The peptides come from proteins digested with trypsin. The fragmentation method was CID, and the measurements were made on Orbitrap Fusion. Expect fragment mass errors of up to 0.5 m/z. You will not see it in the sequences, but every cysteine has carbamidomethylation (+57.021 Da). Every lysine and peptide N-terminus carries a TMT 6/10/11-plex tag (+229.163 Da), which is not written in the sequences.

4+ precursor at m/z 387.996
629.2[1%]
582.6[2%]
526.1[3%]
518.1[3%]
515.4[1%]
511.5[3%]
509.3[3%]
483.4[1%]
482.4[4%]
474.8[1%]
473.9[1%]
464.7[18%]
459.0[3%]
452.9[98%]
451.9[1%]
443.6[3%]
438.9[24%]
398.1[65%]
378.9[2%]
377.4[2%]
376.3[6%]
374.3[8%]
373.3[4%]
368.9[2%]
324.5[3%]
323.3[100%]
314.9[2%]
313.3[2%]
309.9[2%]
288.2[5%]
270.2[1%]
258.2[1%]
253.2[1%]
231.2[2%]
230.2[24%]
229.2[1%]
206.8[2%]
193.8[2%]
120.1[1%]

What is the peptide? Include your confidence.
1) RIFEEIRK [99%]

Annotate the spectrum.
323.3 → y3^2
452.9 → b5^2
376.3 → y1
482.4 → b2-17
526.1 → y6^2
509.3 → b6^2
582.6 → y7^2
377.4 → y1+i
483.4 → b2-17+i

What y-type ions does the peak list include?
y1, y3, y6 and y7.

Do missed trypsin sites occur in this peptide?
2, C-terminal to R1 and R7.